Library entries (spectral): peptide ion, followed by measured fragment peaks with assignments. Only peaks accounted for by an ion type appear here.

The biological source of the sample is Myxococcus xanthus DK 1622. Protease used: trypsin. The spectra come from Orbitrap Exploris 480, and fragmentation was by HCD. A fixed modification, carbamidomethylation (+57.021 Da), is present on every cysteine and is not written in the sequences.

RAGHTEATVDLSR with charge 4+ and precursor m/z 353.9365
253.134 17 b5-H2O 2+
262.150 71 y2
326.662 62 b6 2+
362.180 71 b7 2+
375.236 56 y3
403.701 100 b8-H2O 2+
412.703 34 b8 2+
422.226 22 b4
490.260 80 y4
Assignment confidence: high, 99%